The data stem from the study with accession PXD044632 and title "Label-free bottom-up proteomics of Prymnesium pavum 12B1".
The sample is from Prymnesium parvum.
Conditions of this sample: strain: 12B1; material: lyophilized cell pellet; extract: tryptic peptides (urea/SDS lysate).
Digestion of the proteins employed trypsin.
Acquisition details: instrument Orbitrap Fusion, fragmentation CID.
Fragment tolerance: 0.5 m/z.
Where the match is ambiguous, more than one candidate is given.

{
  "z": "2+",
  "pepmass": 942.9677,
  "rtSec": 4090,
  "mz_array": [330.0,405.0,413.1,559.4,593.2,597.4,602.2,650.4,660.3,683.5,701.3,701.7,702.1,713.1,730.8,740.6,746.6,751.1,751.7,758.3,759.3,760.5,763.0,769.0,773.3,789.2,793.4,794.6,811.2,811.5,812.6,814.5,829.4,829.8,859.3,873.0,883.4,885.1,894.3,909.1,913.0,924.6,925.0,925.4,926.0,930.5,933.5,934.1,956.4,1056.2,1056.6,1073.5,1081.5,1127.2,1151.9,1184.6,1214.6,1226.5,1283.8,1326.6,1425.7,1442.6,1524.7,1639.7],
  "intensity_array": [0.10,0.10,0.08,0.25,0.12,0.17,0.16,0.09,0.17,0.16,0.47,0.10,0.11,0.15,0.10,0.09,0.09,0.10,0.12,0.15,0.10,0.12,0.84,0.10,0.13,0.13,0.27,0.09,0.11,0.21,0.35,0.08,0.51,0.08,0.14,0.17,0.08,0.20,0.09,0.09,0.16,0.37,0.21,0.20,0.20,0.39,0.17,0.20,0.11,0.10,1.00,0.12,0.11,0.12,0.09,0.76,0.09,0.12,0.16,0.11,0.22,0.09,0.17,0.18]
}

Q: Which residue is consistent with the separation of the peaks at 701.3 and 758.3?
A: The residue mass of glycine (G) is 57.0, which matches the gap of 57.0.

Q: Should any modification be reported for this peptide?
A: Yes, the peptide bears oxidation on M12.

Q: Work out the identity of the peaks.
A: 559.4 -> y5 | 812.6 -> y8 +PGV | 1056.6 -> y10 +PM(ox) | 1184.6 -> y12 +GA | 1283.8 -> y13 +V | 763.0 -> y16(2+) +PGS | 602.2 -> b7 | 701.3 -> b8 +V | 758.3 -> b9 +G | 829.4 -> b10 +A | 1073.5 -> b12 +PM(ox) | 1326.6 -> b15 +PGV | 1425.7 -> b16 +V | 683.5 -> b8-H2O | 1524.7 -> y16 or b17 | 1639.7 -> b18 or y17 | 934.1 -> precursor-H2O(2+)

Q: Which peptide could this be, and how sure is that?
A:
1) ASSDPGSVGAPM(ox)PGVVVDVK [secure]

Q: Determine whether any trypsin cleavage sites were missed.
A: No missed sites.

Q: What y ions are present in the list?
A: y5, y8, y10, y12, y13 and y16.